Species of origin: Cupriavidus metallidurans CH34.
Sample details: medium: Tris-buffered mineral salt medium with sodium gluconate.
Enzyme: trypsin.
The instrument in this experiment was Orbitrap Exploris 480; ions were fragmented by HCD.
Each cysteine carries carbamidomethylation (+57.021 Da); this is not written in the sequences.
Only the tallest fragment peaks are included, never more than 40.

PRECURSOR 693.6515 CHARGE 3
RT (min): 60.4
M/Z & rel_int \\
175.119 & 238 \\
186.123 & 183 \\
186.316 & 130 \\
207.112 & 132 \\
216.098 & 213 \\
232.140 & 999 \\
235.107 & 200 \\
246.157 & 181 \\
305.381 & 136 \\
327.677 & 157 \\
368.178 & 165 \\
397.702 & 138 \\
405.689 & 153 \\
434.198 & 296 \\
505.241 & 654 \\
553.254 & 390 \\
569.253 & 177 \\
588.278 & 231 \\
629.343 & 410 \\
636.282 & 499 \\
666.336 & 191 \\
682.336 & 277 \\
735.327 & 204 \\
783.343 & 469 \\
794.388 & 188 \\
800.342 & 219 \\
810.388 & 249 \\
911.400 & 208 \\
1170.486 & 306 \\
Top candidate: VM(+15.99)HANIQVGDSQFMASDGR
Match probability: 0.99
Modifications: oxidation on M2; Molecular formula: C85H135N27O30S2; Calculated monoisotopic mass: 2077.9310 Da; Mass error: +0.8 ppm; Share of listed intensity explained: 57%; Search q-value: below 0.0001; From protein: 3-demethylubiquinone-9 3-methyltransferase (ubiG, Q1LEU4); Position in protein: 61-79; Stretches of unproven order: V1-N5, G9-S11, S16-D17
Ions assigned:
ion	m/z
y1	175.12
internal-SQ	216.10
y2	232.14
y4	434.20
y5	505.24
b5	569.25
y6	636.28
b6	682.34
y7	783.34
b7	810.39
y8	911.40
y11	1170.49